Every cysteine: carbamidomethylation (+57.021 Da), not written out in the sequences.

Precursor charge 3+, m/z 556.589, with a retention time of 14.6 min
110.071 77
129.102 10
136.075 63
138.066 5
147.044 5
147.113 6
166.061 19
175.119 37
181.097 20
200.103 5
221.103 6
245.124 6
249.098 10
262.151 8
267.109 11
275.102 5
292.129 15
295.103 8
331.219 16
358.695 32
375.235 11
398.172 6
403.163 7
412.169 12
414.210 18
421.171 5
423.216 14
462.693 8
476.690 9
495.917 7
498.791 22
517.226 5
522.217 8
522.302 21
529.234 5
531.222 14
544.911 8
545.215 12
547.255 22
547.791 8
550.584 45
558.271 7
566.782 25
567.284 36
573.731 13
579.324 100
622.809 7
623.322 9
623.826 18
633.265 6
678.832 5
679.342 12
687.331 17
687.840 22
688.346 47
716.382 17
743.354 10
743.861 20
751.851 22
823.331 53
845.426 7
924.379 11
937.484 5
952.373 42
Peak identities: 175.119 y1+, 262.151 y2+, 375.235 y3+, 522.302 y4+, 579.324 y5+, 716.382 y6+, 358.695 y6++, 845.426 y7+, 423.216 y7++, 622.809 y10++, 687.331 y11++, 751.851 y12++, 166.061 b1+, 295.103 b2+, 823.331 b6+, 412.169 b6++, 952.373 b7+, 476.690 b7++, 545.215 b8++, 573.731 b9++, 245.124 y2-NH3+, 414.210 y7-H2O++, 403.163 b6-H2O++, 138.066 a1+, 267.109 a2+, 924.379 a7+, 550.584 precursor-H2O+++, 529.234 internal ERQD, 110.071 immonium H
Peptide call: (fo)-HEERQDEHGFISR
Est. probability: 85%
Alternatives: -
Mods: formylation on the N-terminus
Molecular formula: C69H102N24O25
Calculated monoisotopic mass: 1666.7448 Da
Intensity explained: 57%
Backbone bonds with an ion: 10 of 12
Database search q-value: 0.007
Protein: Alpha-crystallin B chain (CRYAB, P02511)
Protein positions: 104-116
Species: Homo sapiens
Residues whose order the peaks leave open: R4-D6

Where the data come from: The sample originates from Homo sapiens. Conditions of this sample: material: right atrium biopsy; clinical group: mitral valve regurgitation; fraction: 9. Peptides were produced with trypsin as the protease. Fragment spectra were generated by HCD and measured on Q Exactive.